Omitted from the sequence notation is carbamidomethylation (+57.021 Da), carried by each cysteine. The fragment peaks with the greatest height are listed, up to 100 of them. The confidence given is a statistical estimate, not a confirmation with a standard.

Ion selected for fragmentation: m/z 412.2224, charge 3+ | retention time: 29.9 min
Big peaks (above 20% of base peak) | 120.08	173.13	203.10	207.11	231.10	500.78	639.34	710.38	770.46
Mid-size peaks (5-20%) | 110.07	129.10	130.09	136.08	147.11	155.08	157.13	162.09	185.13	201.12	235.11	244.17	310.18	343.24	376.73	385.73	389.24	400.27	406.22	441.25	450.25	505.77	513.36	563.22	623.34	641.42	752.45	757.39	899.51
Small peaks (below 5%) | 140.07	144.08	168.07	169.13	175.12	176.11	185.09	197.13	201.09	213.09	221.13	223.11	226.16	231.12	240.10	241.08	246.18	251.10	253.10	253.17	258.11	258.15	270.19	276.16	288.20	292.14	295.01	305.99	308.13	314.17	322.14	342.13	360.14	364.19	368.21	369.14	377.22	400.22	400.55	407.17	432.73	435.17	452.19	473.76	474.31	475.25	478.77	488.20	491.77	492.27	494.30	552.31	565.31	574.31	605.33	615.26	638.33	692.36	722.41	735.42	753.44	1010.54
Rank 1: SFTEEQLRPK
Posterior probability: 0.99
Modified residues: none
Calculated mass: 1233.6354 Da
Mass error: +8.1 ppm
Intensity explained: 58%
Bonds covered: 9 of 9
Organism: Homo sapiens
Measured neutral mass: 1233.645 Da
Fragment matches:
immonium F: 120.08
y1-H2O: 129.10
y1-NH3: 130.09
y1: 147.11
int(TE-CO): 203.10
a2: 207.11
int(TE-H2O): 213.09
y2-H2O: 226.16
int(TE): 231.10
b2: 235.11
int(EQ-H2O): 240.10
y2: 244.17
int(EQ): 258.11
int(LR): 270.19
int(TEE-H2O): 342.13
int(TEE): 360.14
y6-H2O^2+: 376.73
y6-NH3^2+: 377.22
y6^2+: 385.73
y3: 400.27
p-H2O^3+: 406.22
y7-H2O^2+: 441.25
y7^2+: 450.25
int(TEEQ): 488.20
y8-H2O^2+: 491.77
y8-NH3^2+: 492.27
y8^2+: 500.78
y4: 513.36
y9-H2O^2+: 565.31
y9^2+: 574.31
y5: 641.42
y6-H2O: 752.45
y6: 770.46
y7: 899.51

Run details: Organism: Homo sapiens. Fragmentation mode: HCD.